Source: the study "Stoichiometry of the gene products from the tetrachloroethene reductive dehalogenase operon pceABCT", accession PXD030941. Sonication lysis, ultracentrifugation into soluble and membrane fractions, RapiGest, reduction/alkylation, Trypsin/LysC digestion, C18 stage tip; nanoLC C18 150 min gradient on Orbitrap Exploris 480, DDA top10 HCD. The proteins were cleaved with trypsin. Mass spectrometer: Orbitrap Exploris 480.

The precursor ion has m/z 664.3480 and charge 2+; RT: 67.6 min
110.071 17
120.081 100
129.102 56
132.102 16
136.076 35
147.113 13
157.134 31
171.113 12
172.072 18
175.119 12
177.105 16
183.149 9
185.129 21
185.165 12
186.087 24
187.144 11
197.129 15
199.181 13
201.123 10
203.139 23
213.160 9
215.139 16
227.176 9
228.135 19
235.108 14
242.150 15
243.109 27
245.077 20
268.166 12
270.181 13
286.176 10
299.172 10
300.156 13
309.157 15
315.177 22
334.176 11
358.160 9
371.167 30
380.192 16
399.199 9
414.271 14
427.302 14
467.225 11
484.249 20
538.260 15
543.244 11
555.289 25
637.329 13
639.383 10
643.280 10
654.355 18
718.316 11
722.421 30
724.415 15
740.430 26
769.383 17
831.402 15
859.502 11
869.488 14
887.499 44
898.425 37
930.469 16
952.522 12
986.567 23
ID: NGAQIAVDEINAL - 99%
Mods: none
Molecular formula: C56H94N16O21
Monoisotopic mass: 1326.6779 Da
Precursor mass error: +2.6 ppm
Backbone bonds with an ion: 10 of 12
Measured neutral mass: 1326.681 Da
Specificity: one end was not made by the enzyme
Stretches of unproven order: N1-G2, I10-N11
Fragment annotation: y1 = 132.102, b2 = 172.072, y2-H2O = 185.129, y2 = 203.139, b3 = 243.109, y3-H2O = 299.172, y3-NH3 = 300.156, int. DEI = 358.160, b4 = 371.167, b5-NH3 = 467.225, b5 = 484.249, b6-NH3 = 538.260, b6 = 555.289, b7-NH3 = 637.329, b7 = 654.355, b8 = 769.383, b9 = 898.425